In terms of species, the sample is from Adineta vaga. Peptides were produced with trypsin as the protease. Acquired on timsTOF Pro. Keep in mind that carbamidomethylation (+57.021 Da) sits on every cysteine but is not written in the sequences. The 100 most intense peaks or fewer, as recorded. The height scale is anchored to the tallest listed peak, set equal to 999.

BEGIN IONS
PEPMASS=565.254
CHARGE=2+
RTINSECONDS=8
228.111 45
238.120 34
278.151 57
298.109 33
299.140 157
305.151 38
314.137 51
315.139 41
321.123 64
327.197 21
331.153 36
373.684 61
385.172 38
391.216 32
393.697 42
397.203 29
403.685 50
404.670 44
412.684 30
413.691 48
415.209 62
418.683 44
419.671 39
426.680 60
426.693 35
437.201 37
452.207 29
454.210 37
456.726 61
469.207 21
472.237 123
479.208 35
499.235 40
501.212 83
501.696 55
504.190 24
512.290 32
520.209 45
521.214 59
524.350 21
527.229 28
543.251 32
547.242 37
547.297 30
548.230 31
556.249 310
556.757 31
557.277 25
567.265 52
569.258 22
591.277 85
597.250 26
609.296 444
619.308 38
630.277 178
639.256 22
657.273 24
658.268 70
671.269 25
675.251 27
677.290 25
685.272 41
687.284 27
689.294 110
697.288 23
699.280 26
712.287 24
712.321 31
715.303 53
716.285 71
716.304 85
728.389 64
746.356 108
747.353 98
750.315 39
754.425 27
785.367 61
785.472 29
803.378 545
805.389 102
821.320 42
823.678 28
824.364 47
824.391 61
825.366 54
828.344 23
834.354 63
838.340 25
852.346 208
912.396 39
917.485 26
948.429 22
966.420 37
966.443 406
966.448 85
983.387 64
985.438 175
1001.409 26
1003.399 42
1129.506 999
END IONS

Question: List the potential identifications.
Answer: YYGHHGHMK (0.99)

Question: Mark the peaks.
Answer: 278.151 y2+, 415.209 y3+, 472.237 y4+, 609.296 y5+, 305.151 y5++, 746.356 y6+, 373.684 y6++, 803.378 y7+, 966.443 y8+, 521.214 b4+, 658.268 b5+, 715.303 b6+, 852.346 b7+, 426.680 b7++, 983.387 b8+, 397.203 y3-H2O+, 228.111 y4-NH3++, 697.288 b6-H2O+, 834.354 b7-H2O+, 299.140 a2+, 630.277 a5+, 824.364 a7+, 556.249 parent-H2O++, 1129.506 parent+, 469.207 internal HHGH, 747.353 y6+ iso1

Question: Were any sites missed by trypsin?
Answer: The peptide contains none.

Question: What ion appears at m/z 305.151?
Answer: The ion observed at m/z 305.151 is y5++. It represents the last 5 residues (HGHMK), charge 2+.

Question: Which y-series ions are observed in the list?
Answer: y2, y3, y4, y5, y6, y7 and y8.